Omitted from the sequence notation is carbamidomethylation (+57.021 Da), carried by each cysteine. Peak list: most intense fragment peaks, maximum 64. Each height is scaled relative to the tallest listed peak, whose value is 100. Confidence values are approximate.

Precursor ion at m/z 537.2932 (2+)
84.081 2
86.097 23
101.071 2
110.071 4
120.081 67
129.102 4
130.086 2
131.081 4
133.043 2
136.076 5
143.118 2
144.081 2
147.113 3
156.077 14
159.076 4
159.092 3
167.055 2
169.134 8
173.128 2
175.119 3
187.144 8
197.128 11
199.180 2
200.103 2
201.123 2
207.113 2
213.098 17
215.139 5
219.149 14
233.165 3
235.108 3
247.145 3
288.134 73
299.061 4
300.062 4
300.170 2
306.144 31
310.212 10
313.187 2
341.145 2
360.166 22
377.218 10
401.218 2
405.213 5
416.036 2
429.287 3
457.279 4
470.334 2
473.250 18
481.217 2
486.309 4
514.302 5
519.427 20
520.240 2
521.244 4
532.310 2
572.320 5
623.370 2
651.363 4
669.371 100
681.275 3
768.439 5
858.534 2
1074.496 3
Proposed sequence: ASFVPVLFGH (prob. 99%)
Calculated monoisotopic mass: 1072.5706 Da | Explained intensity: 79% | Precursor neutral mass: 1072.572 Da | Residues the ladder does not order: A1-S2
Interpreted peaks: 156.077 is y1 +H; 213.098 is y2 +G; 360.166 is y3 +F; 473.250 is y4 +L; 572.320 is y5 +V; 669.371 is y6 +P; 768.439 is y7 +V; 159.076 is b2 +AS; 306.144 is b3 +F; 405.213 is b4 +V; 288.134 is b3-18; 131.081 is a2; 377.218 is a4; 169.134 is int(VP-28); 197.128 is int(VP); 207.113 is int(SF-28); 219.149 is int(FV-28); 235.108 is int(SF); 247.145 is int(FV); 310.212 is int(PVL); 457.279 is int(PVLF); 514.302 is int(PVLFG); 86.097 is immonium L/I; 110.071 is immonium H; 120.081 is immonium F

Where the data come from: Organism of origin: Arabidopsis thaliana. Roots labeled with 150 µM biotin for 1 h; streptavidin bead enrichment of biotinylated proteins, SDS-PAGE in-gel trypsin digest, C18 StageTip cleanup; nanoLC-MS/MS on Q Exactive HF, DDA top10 HCD. Digestion: trypsin. Instrument of acquisition: Q Exactive HF. Multiply charged fragments may be listed at their singly charged m/z, since the data were charge-deconvoluted.